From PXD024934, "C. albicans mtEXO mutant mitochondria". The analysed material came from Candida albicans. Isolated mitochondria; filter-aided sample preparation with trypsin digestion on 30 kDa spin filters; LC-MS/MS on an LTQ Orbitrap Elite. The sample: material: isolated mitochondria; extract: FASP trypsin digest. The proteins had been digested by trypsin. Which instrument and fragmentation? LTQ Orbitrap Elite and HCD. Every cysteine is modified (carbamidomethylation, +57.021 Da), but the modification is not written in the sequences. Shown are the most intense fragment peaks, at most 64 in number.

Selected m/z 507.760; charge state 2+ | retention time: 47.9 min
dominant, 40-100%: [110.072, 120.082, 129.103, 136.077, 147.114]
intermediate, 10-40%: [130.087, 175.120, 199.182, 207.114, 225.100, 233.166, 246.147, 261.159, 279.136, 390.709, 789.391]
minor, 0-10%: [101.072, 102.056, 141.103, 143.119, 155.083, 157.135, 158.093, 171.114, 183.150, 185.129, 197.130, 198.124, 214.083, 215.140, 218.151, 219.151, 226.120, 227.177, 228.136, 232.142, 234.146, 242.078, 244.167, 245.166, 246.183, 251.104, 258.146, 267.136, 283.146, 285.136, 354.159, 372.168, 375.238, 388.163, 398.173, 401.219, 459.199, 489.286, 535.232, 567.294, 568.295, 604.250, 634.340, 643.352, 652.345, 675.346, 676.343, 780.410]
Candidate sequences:
  SFHSYFVK 98%
Modifications: none | Formula: C50H67N11O12 | Matched intensity: 60% | Bond coverage: 5 of 7 | Precursor neutral mass: 1013.505 Da | Peptide ends: one end was not made by the enzyme
Identified fragments:
147.114	y1
246.183	y2
643.352	y5
780.410	y6
390.709	y6^2
372.168	b3
459.199	b4
129.103	y1-18
130.087	y1-17
354.159	b3-18
604.250	b5-18
207.114	a2
225.100	internal HS
251.104	internal SY
285.136	internal FH
388.163	internal HSY
398.173	internal SYF
535.232	internal FHSY
110.072	imm. H
120.082	imm. F
136.077	imm. Y